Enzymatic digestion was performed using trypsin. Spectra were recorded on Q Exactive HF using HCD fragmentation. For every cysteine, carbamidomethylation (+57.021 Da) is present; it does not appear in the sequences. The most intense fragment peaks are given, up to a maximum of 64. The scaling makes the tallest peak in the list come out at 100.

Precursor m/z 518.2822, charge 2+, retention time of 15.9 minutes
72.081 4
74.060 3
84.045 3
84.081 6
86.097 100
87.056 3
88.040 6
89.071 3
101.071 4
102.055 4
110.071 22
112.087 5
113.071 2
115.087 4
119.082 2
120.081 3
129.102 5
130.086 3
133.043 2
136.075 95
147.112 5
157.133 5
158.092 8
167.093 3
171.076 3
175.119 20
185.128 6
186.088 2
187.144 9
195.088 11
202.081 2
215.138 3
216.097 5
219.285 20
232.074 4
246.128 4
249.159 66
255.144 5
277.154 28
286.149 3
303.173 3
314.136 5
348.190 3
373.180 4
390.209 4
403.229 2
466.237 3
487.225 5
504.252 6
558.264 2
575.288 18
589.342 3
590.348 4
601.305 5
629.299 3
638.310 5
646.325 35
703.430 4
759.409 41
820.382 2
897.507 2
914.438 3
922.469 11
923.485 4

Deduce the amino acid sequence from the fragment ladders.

At charge 2+, a precursor m/z of 518.2822 gives a neutral mass of 1034.550 Da.

y series, C-terminal residue first, counted from water plus a proton (19.018):
y1 175.119: +156.101 = R
y ion 390.209: +215.090 = a gap that may be N + T, or Q + S (this step gives no order)
y ion 504.252: +114.043 = N
y ion 575.288: +71.036 = A
y ion 646.325: +71.037 = A
y ion 759.409: +113.084 = L/I
y ion 922.469: +163.060 = Y
Taking the last y ion from MH+ leaves 113.09 = L/I

Combined: LYLAAN(215.090 Da)R. These steps give only the mass of each gap. L stands for leucine or isoleucine, which have the same mass.

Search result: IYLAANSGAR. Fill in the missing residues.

215.090: SGA, 215.091 by calculation
The whole peptide comes to 1034.551 Da, against 1034.550 measured.

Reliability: 99%
Assignments: 86.097 -> imm L/I, 87.056 -> imm N, 112.087 -> imm R-NH3, 136.075 -> imm Y, 157.133 -> int LA-CO, 158.092 -> y1-NH3, 175.119 -> y1, 185.128 -> int LA, 186.088 -> int AN, 202.081 -> int NS, 216.097 -> int SGA, 249.159 -> a2, 277.154 -> b2, 286.149 -> y3-NH3, 348.190 -> int YLA, 373.180 -> y4-NH3, 390.209 -> y4, 487.225 -> y5-NH3, 504.252 -> y5, 558.264 -> y6-NH3, 575.288 -> y6, 629.299 -> y7-NH3, 646.325 -> y7, 759.409 -> y8, 922.469 -> y9